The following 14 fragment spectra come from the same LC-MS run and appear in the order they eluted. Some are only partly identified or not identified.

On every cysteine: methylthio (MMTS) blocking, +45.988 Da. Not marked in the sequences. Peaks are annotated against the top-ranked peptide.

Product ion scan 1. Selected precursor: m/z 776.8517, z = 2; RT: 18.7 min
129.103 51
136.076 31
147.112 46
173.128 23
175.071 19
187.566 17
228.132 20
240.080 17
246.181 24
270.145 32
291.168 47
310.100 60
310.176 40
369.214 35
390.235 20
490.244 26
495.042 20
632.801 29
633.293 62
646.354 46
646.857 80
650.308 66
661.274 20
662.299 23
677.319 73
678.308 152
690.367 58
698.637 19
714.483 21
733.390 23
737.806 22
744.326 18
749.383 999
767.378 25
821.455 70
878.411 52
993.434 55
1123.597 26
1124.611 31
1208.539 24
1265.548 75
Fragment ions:
147.112	y1
246.181	y2
490.244	y4
878.411	y8
993.434	y9
1208.539	y11
1265.548	y12
175.071	b2
129.103	y1-H2O
270.145	b3-H2O
Candidate: SSIGSQDSSDVEDVK
Conf.: good, 90%

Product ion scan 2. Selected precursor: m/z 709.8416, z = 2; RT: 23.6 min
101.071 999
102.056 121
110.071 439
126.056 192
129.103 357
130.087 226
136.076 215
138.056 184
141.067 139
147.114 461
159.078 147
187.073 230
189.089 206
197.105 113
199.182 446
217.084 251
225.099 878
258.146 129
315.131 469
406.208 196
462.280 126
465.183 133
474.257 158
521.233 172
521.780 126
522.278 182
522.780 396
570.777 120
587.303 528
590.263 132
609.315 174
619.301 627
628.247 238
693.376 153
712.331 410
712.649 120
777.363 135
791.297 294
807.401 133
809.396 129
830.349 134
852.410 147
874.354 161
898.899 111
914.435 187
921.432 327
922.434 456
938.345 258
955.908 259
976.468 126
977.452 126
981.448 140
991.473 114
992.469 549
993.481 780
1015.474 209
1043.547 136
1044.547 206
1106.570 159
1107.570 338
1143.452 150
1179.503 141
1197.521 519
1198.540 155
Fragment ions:
147.114	y1
991.473	y9
187.073	b2
315.131	b3
129.103	y1-H2O
130.087	y1-NH3
159.078	a2
101.071	imm Q
102.056	imm E
Candidate: ADQLANDTENSIK
Conf.: tentative, 45%
Other possibilities: ADQLANDTENSLK [tentative, 45%]

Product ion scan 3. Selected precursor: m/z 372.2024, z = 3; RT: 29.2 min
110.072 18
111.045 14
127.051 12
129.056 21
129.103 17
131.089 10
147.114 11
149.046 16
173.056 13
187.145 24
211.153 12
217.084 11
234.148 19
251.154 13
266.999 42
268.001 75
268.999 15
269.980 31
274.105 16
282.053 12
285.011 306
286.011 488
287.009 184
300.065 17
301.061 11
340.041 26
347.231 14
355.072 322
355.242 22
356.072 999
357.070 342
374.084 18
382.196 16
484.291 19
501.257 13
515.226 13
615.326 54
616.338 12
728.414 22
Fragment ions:
147.114	y1
234.148	y2
347.231	y3
484.291	y4
615.326	y5
728.414	y6
501.257	y9^2
129.103	y1-H2O
110.072	imm H
Candidate: IGDTIMHLSK
Conf.: good, 90%

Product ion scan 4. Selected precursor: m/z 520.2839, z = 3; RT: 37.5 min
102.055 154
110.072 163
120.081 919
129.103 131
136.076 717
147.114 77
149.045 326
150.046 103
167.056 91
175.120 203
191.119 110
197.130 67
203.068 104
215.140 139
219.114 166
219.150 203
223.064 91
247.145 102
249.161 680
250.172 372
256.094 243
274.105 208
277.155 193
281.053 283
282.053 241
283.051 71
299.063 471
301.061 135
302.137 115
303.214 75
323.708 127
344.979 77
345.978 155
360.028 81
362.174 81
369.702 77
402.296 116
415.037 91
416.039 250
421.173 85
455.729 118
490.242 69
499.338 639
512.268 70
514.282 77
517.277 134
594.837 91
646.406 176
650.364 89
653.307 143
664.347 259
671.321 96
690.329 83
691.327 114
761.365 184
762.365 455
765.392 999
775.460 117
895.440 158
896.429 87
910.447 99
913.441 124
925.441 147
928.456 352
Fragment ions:
175.120	y1
303.214	y2
499.338	y4
250.172	y4^2
646.406	y5
323.708	y5^2
775.460	y6
594.837	y9^2
671.321	b5
913.441	b7
490.242	b4-H2O
653.307	b5-H2O
895.440	b7-H2O
896.429	b7-NH3
102.055	a1
215.140	a2
514.282	prec-H2O^3
110.072	imm H
120.081	imm F
136.076	imm Y
Candidate: ELQHYIEFPVKR
Conf.: firm, 99%

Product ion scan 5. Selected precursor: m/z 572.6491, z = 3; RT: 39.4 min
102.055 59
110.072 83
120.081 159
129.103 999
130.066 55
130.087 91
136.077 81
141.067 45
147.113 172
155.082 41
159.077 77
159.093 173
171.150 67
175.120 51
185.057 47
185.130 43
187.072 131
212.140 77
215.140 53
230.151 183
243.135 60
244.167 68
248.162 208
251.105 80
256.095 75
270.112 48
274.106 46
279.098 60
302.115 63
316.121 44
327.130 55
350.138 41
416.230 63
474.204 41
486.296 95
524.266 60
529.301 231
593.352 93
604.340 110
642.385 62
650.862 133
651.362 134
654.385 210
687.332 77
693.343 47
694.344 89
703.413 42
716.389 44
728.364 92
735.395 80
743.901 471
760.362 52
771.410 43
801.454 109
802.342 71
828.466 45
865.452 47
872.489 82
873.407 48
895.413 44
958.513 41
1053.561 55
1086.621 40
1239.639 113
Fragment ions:
147.113	y1
248.162	y2
716.389	y6
872.489	y7
1086.621	y9
593.352	y10^2
650.862	y11^2
743.901	y12^2
230.151	b2
416.230	b3
129.103	y1-H2O
130.087	y1-NH3
735.395	y12-NH3^2
212.140	b2-H2O
102.055	imm E
159.093	imm W
651.362	y11^2 iso1
Candidate: TKWDVTLRPELETK
Conf.: firm, 99%

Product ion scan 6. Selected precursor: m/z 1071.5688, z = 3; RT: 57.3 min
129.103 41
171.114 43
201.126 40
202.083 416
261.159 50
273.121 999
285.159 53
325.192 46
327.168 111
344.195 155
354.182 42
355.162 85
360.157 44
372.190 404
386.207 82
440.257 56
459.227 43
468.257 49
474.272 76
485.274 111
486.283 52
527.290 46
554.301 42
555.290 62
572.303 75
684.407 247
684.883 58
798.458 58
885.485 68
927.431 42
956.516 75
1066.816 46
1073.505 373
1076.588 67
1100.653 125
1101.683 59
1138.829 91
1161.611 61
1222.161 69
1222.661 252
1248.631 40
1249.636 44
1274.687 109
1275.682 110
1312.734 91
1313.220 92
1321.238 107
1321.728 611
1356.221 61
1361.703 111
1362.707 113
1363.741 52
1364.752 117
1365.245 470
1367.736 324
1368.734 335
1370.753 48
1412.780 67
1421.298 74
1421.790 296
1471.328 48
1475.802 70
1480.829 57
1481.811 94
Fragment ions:
261.159	y2
474.272	y4
684.407	y6
798.458	y7
885.485	y8
956.516	y9
1367.736	y13
1480.829	y14
1222.161	y23^2
202.083	b2
273.121	b3
372.190	b4
485.274	b5
572.303	b6
129.103	y1-H2O
1356.221	y26-NH3^2
354.182	b4-H2O
355.162	b4-NH3
554.301	b6-H2O
1076.588	b11-H2O
1361.703	b27-NH3^2
344.195	a4
171.114	int. AV
201.126	int. LS
285.159	int. NAV
327.168	int. TPQ
386.207	int. SNLA
1368.734	y13 iso1
Candidate: SNAVLSPTPQVTEHGTIIPSNLASNPLNVNK
Conf.: good, 90%

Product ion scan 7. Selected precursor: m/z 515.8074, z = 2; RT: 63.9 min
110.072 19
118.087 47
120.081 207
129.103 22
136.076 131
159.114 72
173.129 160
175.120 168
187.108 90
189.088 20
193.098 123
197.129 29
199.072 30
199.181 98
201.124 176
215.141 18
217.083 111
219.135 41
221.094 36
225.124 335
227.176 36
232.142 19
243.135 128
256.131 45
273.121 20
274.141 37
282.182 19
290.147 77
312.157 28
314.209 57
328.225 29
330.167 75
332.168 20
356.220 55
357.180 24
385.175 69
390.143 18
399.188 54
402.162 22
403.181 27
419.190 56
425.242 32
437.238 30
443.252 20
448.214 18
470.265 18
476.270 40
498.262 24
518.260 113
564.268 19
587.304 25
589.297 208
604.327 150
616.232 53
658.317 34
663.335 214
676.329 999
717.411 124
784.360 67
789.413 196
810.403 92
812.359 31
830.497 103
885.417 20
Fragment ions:
175.120	y1
232.142	y2
476.270	y4
604.327	y5
717.411	y6
830.497	y7
201.124	b2
314.209	b3
587.304	y5-NH3
173.129	a2
Candidate: SLLIQMIGR
Conf.: firm, 99%

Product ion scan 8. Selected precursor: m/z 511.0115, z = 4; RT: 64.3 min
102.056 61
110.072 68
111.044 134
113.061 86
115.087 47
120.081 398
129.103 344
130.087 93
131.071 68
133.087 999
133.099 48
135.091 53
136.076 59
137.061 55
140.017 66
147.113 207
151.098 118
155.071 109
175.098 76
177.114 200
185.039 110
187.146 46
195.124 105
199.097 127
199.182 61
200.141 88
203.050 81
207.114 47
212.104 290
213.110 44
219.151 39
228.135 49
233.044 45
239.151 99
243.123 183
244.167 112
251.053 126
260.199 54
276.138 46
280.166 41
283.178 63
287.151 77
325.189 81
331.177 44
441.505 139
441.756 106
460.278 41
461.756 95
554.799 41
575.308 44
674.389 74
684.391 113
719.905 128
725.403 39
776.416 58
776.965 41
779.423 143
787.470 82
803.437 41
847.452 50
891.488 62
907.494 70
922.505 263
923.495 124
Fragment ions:
147.113	y1
260.199	y2
460.278	y4
575.308	y5
922.505	y8
461.756	y8^2
684.391	y12^2
719.905	y13^2
441.505	y16^4
129.103	y1-H2O
130.087	y1-NH3
102.056	a1
251.053	a2
276.138	int. AGF
325.189	int. PNI
110.072	imm H
120.081	imm F
441.756	y16^4 iso1
Candidate: ECPNIAGFIKPHIDEALK
Conf.: good, 90%

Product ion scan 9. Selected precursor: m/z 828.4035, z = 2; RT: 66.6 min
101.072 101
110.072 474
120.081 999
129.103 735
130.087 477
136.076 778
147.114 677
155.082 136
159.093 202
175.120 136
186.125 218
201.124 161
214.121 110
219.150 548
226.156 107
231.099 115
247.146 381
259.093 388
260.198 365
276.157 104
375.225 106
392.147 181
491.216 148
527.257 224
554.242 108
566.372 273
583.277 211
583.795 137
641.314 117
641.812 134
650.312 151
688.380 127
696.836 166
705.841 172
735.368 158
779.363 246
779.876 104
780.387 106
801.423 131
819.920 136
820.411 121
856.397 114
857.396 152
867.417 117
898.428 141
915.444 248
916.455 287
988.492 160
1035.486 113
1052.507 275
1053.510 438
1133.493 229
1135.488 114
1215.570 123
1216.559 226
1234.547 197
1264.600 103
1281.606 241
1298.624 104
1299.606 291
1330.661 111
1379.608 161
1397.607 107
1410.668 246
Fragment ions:
147.114	y1
260.198	y2
915.444	y7
1052.507	y8
247.146	b2
491.216	b4
129.103	y1-H2O
130.087	y1-NH3
898.428	y7-NH3
1035.486	y8-NH3
219.150	a2
392.147	int. FED
110.072	imm H
120.081	imm F
136.076	imm Y
916.455	y7 iso1
Candidate: VFEDLHDFETYLK
Conf.: firm, 99%

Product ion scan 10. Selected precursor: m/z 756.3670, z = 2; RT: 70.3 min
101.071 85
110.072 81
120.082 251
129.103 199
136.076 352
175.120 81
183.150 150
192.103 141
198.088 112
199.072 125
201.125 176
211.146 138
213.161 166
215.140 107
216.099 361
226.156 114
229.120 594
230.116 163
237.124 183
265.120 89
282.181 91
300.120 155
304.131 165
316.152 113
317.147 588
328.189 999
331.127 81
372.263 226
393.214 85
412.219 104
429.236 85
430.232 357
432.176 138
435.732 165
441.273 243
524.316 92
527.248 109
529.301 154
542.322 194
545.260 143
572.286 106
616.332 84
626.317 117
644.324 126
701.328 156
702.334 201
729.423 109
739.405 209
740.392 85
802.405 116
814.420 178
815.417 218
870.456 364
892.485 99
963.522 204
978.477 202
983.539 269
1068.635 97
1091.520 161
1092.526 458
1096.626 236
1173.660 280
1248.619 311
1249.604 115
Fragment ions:
175.120	y1
572.286	y4
701.328	y5
814.420	y6
1091.520	y8
265.120	b2
304.131	b3-H2O
237.124	a2
120.082	imm F
136.076	imm Y
Candidate: YTGVNYIESYFR
Conf.: good, 90%

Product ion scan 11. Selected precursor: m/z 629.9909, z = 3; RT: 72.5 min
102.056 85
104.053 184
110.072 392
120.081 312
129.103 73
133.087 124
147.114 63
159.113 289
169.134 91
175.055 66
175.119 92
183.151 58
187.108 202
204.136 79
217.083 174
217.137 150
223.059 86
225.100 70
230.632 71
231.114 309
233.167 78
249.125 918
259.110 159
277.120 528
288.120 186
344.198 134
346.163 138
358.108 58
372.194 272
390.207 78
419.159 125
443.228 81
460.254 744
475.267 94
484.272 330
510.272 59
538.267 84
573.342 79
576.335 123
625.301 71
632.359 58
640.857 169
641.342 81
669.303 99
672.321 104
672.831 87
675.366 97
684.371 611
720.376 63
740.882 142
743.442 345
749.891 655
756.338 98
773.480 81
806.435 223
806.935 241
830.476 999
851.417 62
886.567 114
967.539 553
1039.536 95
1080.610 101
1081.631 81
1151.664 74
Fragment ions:
175.119	y1
460.254	y4
230.632	y4^2
573.342	y5
743.442	y7
830.476	y8
967.539	y9
484.272	y9^2
1080.610	y10
1151.664	y11
576.335	y11^2
640.857	y12^2
684.371	y13^2
749.891	y14^2
806.435	y15^2
277.120	b2
390.207	b3
443.228	y4-NH3
475.267	y9-H2O^2
675.366	y13-H2O^2
740.882	y14-H2O^2
259.110	b2-H2O
372.194	b3-H2O
102.056	a1
249.125	a2
217.083	int. SE
225.100	int. HS
288.120	int. SEA
419.159	int. MSEA
104.053	imm M
110.072	imm H
120.081	imm F
806.935	y15^2 iso1
Candidate: EFIMSEALHSIGIPSTR
Conf.: firm, 99%

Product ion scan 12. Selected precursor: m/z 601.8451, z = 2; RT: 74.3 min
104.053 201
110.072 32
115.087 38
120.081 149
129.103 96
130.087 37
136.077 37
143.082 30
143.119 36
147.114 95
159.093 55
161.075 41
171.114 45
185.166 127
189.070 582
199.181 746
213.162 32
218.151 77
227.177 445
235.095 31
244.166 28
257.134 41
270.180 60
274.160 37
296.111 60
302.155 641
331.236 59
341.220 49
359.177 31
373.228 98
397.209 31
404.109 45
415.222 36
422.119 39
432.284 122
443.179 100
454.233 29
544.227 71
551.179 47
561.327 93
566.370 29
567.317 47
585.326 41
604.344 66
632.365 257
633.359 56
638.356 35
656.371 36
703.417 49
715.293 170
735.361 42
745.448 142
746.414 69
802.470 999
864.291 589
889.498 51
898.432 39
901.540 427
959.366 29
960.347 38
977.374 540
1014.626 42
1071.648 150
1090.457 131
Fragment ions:
147.114	y1
218.151	y2
331.236	y3
432.284	y4
561.327	y5
632.365	y6
745.448	y7
373.228	y7^2
802.470	y8
901.540	y9
1014.626	y10
1071.648	y11
189.070	b2
302.155	b3
129.103	y1-H2O
130.087	y1-NH3
161.075	a2
274.160	a3
143.119	int. GL-CO
171.114	int. GL
185.166	int. LV-CO
213.162	int. LV
270.180	int. GLV
341.220	int. VGLA
415.222	int. LAET
104.053	imm M
Candidate: MGLVGLAETLAK
Conf.: firm, 99%
Further peaks fit a co-eluting peptide: ILICGNTFCK, charge 2, m/z 602.27; its peaks: b2 227.177, y2 296.111, y3 443.179, y4 544.227, y6 715.293, y7 864.291, y8 977.374, y9 1090.457

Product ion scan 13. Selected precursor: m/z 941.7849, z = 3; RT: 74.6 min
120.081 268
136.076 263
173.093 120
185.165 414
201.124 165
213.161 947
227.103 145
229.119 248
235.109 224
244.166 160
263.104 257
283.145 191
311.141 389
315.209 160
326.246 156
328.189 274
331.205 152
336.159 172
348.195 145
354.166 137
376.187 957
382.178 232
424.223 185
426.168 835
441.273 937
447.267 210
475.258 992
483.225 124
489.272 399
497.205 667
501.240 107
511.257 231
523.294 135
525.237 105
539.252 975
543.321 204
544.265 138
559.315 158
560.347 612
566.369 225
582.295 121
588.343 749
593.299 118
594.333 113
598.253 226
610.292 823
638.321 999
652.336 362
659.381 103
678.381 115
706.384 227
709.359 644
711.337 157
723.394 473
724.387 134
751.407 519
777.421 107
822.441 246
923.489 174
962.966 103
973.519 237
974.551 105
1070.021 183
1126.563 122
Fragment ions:
244.166	y2
973.519	y9
962.966	y17^2
1070.021	y19^2
1126.563	y20^2
229.119	b2
328.189	y3-NH3
201.124	a2
120.081	imm F
Candidate: VEDDLLDVFNSSMEQKPVNFNGTPK
Conf.: good, 90%

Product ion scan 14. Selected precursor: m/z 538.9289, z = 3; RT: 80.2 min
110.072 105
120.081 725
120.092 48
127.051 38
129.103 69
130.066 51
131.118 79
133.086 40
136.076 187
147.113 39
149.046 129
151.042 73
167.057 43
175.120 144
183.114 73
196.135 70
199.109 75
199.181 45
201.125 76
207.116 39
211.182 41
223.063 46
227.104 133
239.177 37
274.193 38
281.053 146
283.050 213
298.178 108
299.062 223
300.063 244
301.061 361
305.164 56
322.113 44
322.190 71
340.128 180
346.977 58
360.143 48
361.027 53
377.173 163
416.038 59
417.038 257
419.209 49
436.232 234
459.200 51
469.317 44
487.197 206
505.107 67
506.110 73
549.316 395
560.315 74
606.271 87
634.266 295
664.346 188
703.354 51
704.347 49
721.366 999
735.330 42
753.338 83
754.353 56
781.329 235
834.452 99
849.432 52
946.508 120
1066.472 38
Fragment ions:
175.120	y1
322.190	y2
436.232	y3
549.316	y4
664.346	y5
721.366	y6
834.452	y7
340.128	b3
487.197	b4
634.266	b5
781.329	b6
1066.472	b9
305.164	y2-NH3
419.209	y3-NH3
703.354	y6-H2O
704.347	y6-NH3
322.113	b3-H2O
459.200	a4
606.271	a5
753.338	a6
110.072	imm H
120.081	imm F
Candidate: SDHFFFLGDLNFR
Conf.: firm, 99%

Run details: The analysed material came from Saccharomyces cerevisiae. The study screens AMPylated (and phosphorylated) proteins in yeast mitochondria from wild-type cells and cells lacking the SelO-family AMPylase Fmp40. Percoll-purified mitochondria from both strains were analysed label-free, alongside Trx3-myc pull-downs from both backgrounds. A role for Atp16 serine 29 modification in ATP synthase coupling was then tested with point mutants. Sample details: material: mitochondria; method: Orbitrap Exploris 480, DDA positive mode. The peptides come from proteins digested with trypsin.